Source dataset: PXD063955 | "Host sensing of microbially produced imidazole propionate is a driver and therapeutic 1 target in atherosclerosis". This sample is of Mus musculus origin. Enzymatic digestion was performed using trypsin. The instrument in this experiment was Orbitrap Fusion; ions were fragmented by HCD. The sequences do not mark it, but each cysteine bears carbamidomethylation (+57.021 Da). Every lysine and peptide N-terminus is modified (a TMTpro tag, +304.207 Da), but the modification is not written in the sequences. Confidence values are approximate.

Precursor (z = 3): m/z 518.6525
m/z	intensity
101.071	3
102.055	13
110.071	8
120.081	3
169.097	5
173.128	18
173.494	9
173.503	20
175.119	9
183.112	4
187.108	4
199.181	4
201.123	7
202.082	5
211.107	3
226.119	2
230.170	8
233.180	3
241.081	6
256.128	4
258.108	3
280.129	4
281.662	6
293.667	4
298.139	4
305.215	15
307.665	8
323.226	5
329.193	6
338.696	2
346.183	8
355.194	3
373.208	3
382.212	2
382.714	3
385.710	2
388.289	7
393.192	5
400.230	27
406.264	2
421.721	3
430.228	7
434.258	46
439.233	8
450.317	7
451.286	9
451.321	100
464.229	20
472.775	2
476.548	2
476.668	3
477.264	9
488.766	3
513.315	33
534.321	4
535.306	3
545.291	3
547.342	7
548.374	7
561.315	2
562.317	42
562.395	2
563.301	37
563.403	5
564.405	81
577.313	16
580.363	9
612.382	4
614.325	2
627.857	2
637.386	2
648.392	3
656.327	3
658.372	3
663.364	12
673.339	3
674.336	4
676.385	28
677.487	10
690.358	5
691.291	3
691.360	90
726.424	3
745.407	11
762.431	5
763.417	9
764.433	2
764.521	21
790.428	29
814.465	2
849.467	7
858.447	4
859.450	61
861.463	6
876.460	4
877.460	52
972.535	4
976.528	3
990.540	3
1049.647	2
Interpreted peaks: 451.32 y(1) +K, 564.41 y(2) +L, 677.49 y(3) +I, 764.52 y(4) +S, 434.26 b(1) +E, 562.32 b(2) +Q, 691.36 b(3) +E, 790.43 b(4) +V, 877.46 b(5) +S, 990.54 b(6) +I, 545.29 b(2)-NH3, 674.34 b(3)-NH3, 859.45 b(5)-H2O, 972.54 b(6)-H2O, 406.26 a(1), 534.32 a(2), 663.36 a(3), 762.43 a(4), 849.47 a(5), 169.10 VS-H2O internal, 173.13 SI-CO internal, 183.11 SI-H2O internal, 187.11 VS internal, 201.12 SI internal, 258.11 QE internal, 101.07 imm Q, 102.06 imm E, 305.22 tag ion
First choice: EQEVSILK (very high)
Precursor error: +2.3 ppm; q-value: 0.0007; Protein: Myosin-9 (Myh9, Q8VDD5); Location: 1166-1173; Neutral mass: 1552.936 Da; Residues whose order the peaks leave open: none